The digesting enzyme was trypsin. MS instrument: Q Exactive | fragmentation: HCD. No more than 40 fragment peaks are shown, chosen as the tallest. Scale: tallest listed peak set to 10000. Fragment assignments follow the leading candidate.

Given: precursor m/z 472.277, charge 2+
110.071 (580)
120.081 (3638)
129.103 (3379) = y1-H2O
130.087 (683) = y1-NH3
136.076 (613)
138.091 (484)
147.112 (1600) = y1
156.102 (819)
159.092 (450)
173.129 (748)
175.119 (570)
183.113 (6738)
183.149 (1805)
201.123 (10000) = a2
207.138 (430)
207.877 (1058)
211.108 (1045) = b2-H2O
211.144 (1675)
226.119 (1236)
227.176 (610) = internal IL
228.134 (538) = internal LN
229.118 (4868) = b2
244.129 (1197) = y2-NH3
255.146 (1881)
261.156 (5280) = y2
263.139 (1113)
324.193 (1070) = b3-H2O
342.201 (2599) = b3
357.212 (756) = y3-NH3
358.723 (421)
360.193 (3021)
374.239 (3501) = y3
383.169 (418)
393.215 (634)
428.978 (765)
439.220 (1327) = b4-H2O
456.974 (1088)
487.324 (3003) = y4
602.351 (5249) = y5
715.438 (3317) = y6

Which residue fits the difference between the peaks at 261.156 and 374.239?
The distance between the peaks is 113.083, which fits the residue mass of leucine or isoleucine (L/I), 113.084.

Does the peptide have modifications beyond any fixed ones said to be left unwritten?
No modification to report.

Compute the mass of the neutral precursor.
In daltons, 942.539, from (m/z − 1.00728) × 2.

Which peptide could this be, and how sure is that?
EVLDILNK
Conf.: very high